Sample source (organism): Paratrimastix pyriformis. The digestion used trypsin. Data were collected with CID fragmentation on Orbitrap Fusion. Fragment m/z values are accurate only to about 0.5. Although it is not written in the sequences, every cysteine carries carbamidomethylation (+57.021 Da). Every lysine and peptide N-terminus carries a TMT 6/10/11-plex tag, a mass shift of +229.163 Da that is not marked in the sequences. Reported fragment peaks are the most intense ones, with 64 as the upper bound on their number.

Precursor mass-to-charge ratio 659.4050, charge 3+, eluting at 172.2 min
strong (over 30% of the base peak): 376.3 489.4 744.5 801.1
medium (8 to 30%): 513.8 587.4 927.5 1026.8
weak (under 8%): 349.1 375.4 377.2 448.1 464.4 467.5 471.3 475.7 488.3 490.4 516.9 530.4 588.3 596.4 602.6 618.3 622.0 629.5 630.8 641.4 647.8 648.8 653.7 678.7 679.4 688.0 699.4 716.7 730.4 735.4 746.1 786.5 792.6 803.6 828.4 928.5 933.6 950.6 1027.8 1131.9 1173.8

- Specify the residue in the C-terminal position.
  Residue: lysine (K).

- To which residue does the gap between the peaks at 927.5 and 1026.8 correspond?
  The gap equals 99.3 and corresponds to valine (V), which has a residue mass of 99.1.

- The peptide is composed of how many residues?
  14 residues.

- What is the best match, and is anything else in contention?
  PGSFPLVVFSNLLK, 99%

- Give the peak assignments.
  744.5 is b12++ | 489.4 is y2 | 801.1 is b13++ | 376.3 is y1 | 513.8 is b8++ | 587.4 is b9++ | 1026.8 is b8 | 927.5 is b7 | 464.4 is b7++ | 602.6 is y3 | 490.4 is y2 iso1 | 803.6 is y5 | 716.7 is y4 | 622.0 is b10-H2O++ | 688.0 is b11++ | 377.2 is y1 iso1 | 828.4 is b6 | 786.5 is y5-NH3 | 950.6 is y6 | 471.3 is b3 | 928.5 is b7 iso1 | 1027.8 is b8 iso1